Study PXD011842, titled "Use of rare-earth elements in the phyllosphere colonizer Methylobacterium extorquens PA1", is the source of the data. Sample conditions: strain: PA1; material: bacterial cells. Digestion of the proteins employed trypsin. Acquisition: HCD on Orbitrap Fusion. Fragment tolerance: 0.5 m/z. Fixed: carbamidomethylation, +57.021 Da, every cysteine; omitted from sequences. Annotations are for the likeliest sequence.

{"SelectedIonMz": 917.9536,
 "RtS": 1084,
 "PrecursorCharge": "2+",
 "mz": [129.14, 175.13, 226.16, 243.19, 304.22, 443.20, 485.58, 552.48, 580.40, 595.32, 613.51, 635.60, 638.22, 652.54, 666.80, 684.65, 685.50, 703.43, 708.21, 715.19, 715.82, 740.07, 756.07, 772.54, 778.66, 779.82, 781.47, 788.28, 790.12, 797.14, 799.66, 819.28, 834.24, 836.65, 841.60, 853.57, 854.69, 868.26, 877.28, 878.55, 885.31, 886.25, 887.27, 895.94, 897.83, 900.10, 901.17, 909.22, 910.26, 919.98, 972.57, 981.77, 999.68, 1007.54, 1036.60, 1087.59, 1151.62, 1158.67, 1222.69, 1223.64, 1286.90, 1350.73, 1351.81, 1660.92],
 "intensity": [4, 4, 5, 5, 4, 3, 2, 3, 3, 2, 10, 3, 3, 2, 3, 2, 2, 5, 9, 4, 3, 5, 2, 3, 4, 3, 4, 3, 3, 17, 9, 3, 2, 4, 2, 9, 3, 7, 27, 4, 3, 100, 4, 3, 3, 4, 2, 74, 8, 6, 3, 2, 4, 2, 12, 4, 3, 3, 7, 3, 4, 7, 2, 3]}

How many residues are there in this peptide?
Its length is 15 residues.

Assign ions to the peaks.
[(175.13, "y1"), (304.22, "y2"), (580.40, "y4"), (708.21, "y5"), (836.65, "y6"), (1036.60, "y8"), (1151.62, "y9"), (1222.69, "y10"), (1350.73, "y11"), (740.07, "y12^2"), (797.14, "y13^2"), (853.57, "y14^2"), (243.19, "b2"), (613.51, "b5"), (684.65, "b6"), (799.66, "b7"), (886.25, "b8"), (999.68, "b9"), (1660.92, "b14"), (595.32, "b5-H2O"), (781.47, "b7-H2O"), (981.77, "b9-H2O"), (909.22, "precursor-H2O^2"), (887.27, "b8 M+1"), (1223.64, "y10 M+1"), (1351.81, "y11 M+1")]

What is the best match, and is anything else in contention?
ELNKQADSIKQM(+15.99)EER
Probability correct: 99%
Next best: n/a

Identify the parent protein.
Methanol dehydrogenase [cytochrome c] subunit 2 (mxaI, A0A2N9AL61), residues 58 to 72 (other genes whose proteins hold it: 1).

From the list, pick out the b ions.
b2, b5, b6, b7, b8, b9 and b14.